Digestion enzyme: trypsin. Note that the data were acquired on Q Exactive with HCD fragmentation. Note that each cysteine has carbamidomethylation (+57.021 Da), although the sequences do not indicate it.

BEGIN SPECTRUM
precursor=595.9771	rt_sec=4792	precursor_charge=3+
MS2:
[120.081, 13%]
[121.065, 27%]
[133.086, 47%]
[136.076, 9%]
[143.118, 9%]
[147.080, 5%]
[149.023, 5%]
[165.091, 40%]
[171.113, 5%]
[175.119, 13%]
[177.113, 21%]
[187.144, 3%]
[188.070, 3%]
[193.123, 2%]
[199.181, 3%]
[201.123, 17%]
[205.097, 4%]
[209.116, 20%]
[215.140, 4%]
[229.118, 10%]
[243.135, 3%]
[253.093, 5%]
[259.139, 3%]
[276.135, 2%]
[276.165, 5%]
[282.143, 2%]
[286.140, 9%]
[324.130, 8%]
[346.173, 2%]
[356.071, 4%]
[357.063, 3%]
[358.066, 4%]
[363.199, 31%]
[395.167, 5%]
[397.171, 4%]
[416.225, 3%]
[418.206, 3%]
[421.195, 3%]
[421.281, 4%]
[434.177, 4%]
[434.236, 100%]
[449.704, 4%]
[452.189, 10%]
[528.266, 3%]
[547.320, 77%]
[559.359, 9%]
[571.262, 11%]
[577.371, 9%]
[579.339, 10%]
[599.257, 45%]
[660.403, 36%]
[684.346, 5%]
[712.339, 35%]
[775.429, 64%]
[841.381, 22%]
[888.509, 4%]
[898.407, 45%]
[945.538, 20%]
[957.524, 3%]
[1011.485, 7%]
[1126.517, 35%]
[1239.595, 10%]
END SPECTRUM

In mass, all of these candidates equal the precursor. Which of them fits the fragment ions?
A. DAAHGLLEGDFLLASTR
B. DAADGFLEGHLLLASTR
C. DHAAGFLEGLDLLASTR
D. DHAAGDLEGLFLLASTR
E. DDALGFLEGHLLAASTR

Pick C, DHAAGFLEGLDLLASTR.

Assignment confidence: almost certain, 99%
What each peak is:
y_1	175.119
y_2	276.165
y_3	363.199
y_4	434.236
y_5	547.320
y_6	660.403
y_7	775.429
y_8	888.509
y_9	945.538
b_2	253.093
b_3	324.130
b_4	395.167
b_5	452.189
b_6	599.257
b_7	712.339
b_8	841.381
b_8++	421.195
b_9	898.407
b_9++	449.704
b_10	1011.485
b_11	1126.517
b_12	1239.595
y_2-NH3	259.139
y_3-NH3	346.173
y_4-H2O	416.225
b_5-H2O	434.177
a_6	571.262
a_7	684.346
internal GL-CO	143.118
internal GL	171.113
internal LD-CO	201.123
internal GF	205.097
internal LE-CO	215.140
internal LD	229.118
internal LE	243.135
internal AGF	276.135
internal GLD	286.140
Imm-F	120.081